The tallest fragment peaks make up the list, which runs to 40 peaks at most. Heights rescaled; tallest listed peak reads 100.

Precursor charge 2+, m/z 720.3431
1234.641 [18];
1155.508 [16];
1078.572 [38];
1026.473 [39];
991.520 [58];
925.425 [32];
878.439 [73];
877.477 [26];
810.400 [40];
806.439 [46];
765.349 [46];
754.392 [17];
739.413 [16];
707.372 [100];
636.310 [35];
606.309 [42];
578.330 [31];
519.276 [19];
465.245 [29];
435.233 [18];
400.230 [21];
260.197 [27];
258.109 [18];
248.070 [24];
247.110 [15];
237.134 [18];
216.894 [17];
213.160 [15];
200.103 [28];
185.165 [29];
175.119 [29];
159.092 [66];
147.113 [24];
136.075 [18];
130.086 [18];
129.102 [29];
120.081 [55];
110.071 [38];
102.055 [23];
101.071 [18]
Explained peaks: 175.119 [y1 +R], 754.392 [y6], 1078.572 [y9 +PNL], 248.070 [b2 +SC(cam)], 120.081 [imm F]
Suggested sequence: SC(cam)NPNLMSFITR 90%
Theoretical neutral mass: 1438.6697 Da
Precursor mass error: +1.3 ppm
Matched intensity: 13%
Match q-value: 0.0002
Order taken from the database: S1-C2, P4-L6, M7-T11
Looks chimeric with: RKDPELWGSVLLESNPYR, charge 3, m/z 720.38; its peaks: 400.230 [b3], 435.233 [y3], 636.310 [y5], 739.413 [b6], 765.349 [y6], 878.439 [y7], 991.520 [y8], 1234.641 [y11]

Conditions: The analysed material came from Homo sapiens. Sample conditions: material: brain tissue; clinical group: control. The protease here was trypsin. Measured on Q Exactive HF (HCD).